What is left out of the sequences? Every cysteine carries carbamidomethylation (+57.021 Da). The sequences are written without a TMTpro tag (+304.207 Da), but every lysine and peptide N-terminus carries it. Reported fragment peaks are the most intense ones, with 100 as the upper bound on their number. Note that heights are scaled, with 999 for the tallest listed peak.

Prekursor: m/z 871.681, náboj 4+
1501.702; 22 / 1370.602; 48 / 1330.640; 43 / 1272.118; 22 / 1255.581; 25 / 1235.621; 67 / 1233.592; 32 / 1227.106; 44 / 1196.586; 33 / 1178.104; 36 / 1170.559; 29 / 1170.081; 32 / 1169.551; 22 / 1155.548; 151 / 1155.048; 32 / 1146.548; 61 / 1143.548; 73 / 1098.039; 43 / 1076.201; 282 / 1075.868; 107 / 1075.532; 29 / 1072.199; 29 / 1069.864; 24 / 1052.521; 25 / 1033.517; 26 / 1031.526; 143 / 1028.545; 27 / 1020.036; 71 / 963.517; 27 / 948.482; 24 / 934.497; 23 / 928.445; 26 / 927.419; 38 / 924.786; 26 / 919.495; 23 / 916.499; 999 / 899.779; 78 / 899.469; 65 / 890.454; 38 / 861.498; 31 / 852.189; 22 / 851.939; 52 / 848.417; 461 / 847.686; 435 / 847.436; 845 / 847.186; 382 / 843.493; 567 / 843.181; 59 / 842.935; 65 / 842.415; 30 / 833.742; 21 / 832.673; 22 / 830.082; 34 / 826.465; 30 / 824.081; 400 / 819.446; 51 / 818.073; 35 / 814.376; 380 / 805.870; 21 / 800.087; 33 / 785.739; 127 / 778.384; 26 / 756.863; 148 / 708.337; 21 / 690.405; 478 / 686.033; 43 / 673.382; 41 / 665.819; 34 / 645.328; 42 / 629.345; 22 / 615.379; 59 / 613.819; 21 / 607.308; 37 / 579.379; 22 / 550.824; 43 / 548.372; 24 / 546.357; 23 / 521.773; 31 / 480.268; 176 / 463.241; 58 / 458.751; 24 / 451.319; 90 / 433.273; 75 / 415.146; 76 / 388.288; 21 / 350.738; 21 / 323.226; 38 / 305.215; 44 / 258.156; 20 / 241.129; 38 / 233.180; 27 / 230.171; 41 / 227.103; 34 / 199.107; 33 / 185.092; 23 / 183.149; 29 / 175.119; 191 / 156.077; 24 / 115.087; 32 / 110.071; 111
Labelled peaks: 175.119: y(1), 480.268: y(4), 690.405: y(6), 819.446: y(7), 916.499: y(8), 458.751: y(8)²⁺, 1031.526: y(9), 1146.548: y(10), 1233.592: y(11), 1330.640: y(12), 665.819: y(12)²⁺, 1501.702: y(14), 1143.548: y(21)²⁺, 1272.118: y(23)²⁺, 848.417: y(23)³⁺, 433.273: b(1), 546.357: b(2), 463.241: y(4)-NH3, 673.382: y(6)-NH3, 899.469: y(8)-NH3, 615.379: b(3)-H3PO4, 843.493: b(5)-H3PO4, 550.824: b(7)-H3PO4²⁺, 1028.545: b(16)-H3PO4²⁺, 1178.104: b(19)-H3PO4²⁺, 1235.621: b(20)-H3PO4²⁺, 847.186: prec-H3PO4⁴⁺, 185.092: int. PS, 199.107: int. PE-CO, 227.103: int. PE, 258.156: int. TR, 415.146: int. PSDD, 110.071: imm(H), 305.215: whole tag, 847.436: prec-H3PO4⁴⁺ 13C, 847.686: prec-H3PO4⁴⁺ 13C2
Best match: QLS(+79.97)IDTRPFRPASEGNPSDDPEPLPAHR (98%)
Intensity explained: 63%; Backbone bonds with an ion: 14 of 27; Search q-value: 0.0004; Source protein: E3 ubiquitin-protein ligase UBR5 (UBR5, O95071); Residues: 2367-2394; Organism: Homo sapiens; Measured neutral mass: 3482.695 Da; Order not shown by the fragments: S3-D5, T6-R7, P8-E14, G15-N16, P23-L24, P25-H27

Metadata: The biological source of the sample is Homo sapiens. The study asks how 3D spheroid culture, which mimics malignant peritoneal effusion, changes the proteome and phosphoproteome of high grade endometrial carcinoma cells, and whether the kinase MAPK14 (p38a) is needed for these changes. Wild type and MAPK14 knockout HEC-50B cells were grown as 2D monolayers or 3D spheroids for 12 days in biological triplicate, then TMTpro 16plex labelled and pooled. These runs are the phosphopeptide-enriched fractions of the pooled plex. Recorded for this sample: strain: HEC-50B; material: cells; time: 12 days culture; extract: phosphopeptides (Fe-NTA enrichment); mixed conditions: wild type and MAPK14 knockout, 2D monolayer and 3D spheroid; fraction: 2. Proteolysis: trypsin. Fragmentation by HCD; spectra measured on Orbitrap Exploris 480.